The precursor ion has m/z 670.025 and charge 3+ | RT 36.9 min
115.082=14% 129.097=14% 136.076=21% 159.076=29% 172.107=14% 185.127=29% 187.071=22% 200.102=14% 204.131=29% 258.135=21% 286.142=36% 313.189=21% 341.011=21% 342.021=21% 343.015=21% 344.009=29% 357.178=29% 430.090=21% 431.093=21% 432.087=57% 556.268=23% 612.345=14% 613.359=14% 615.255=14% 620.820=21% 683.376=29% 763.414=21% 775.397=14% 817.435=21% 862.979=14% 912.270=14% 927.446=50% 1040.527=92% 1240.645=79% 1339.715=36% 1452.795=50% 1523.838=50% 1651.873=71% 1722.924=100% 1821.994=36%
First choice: ADVAQAIVTVLEDSKTYGK
How sure: 99%
Modified residues: none
Calculated mass: 2007.0524 Da
Cleavages seen: 11 of 18
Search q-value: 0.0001
Observed mass: 2007.053 Da
Stretches of unproven order: A1-D2, T9-V10, E12-D13, S14-Y17, G18-K19
Assigned peaks:
136.076 imm(Y)
159.076 a2
172.107 internal AQ-CO
185.127 internal AI
187.071 b2
200.102 internal AQ
204.131 y2
286.142 b3
313.189 internal QAI
357.178 b4
556.268 b6
620.820 y11++
683.376 y6
817.435 y15-H2O++
927.446 y8
1040.527 y9
1240.645 y11
1339.715 y12
1452.795 y13
1523.838 y14
1651.873 y15
1722.924 y16
1821.994 y17

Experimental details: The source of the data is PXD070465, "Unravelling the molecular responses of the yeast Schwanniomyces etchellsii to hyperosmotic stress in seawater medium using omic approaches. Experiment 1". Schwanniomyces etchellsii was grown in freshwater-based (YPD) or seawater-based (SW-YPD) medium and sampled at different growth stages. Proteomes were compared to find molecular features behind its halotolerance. Sample conditions: organism: Schwanniomyces etchellsii; strain: CECT 11406; material: yeast cells. For digestion, trypsin was used. Instrument for these spectra: TripleTOF 6600+.